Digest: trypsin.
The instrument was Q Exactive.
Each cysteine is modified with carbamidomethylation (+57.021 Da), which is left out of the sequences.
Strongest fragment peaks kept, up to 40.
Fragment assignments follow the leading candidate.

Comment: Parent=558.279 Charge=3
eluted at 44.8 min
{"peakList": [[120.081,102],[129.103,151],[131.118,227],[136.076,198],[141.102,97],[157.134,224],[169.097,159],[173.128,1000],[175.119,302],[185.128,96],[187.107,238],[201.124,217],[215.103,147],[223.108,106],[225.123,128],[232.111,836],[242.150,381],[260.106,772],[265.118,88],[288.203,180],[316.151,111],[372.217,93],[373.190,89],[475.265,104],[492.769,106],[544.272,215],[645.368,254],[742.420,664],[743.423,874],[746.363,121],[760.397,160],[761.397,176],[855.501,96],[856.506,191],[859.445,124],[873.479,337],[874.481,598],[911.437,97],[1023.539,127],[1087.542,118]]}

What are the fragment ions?
175.12 y1 +R | 288.20 y2 +I | 746.36 y6 | 859.45 y7 +L | 1087.54 y9 +PM | 544.27 y9^2 | 201.12 b2 +TV | 316.15 b3 +D | 1023.54 y9-CH4SO | 173.13 a2

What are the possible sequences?
TVDVGNPMLSM(+15.99)HSIR
Assignment confidence: near certain, 99%
Probably mixed in: CVIPAAGLGTR (2+), giving 260.11 b2 | 373.19 b3 | 645.37 y7 | 742.42 y8 | 855.50 y9